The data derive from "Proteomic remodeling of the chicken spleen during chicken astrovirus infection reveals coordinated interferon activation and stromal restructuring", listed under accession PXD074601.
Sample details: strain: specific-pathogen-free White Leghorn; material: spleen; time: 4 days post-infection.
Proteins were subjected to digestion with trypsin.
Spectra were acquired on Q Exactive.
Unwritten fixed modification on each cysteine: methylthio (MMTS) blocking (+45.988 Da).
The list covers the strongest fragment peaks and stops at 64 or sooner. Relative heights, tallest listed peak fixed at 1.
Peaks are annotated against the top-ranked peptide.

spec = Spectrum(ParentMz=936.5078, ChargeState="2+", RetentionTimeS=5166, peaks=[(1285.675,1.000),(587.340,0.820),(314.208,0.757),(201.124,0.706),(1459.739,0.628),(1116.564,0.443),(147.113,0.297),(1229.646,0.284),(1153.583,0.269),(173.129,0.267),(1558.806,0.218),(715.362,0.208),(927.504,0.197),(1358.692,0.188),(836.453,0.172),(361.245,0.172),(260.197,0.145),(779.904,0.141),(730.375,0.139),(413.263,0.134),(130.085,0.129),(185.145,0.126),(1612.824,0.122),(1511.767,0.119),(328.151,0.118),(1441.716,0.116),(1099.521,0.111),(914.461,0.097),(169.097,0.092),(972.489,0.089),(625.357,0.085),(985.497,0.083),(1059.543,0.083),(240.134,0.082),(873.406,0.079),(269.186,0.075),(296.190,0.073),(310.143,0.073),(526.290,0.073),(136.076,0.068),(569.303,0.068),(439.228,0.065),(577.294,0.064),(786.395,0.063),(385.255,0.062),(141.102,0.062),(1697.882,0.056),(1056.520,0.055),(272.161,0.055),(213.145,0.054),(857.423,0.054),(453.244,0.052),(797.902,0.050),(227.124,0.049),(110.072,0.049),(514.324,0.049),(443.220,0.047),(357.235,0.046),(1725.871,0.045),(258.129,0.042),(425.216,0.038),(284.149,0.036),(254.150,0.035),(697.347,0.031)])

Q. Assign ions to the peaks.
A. b12 (1285.68) | y5 (587.34) | b3 (314.21) | b2 (201.12) | y13 (1459.74) | y10 (1116.56) | y1 (147.11) | y11 (1229.65) | a2 (173.13) | y14 (1558.81) | precursor-H2O++ (927.50) | y12 (1358.69) | y15++ (836.45) | y3 (361.25) | y2 (260.20) | y14++ (779.90) | y13++ (730.38) | y1-NH3 (130.09) | b15 (1612.82) | b14 (1511.77) | internal PET (328.15) | b6-H2O (625.36) | y9 (1059.54) | b15-H2O++ (797.90) | b5 (514.32)

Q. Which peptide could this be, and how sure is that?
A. SLLVTELGSNRDPETIK
Estimated confidence: confident, 99%
Close rivals: nothing close

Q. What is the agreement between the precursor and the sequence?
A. The m/z calculates to 936.5073, so the error is +0.6 ppm.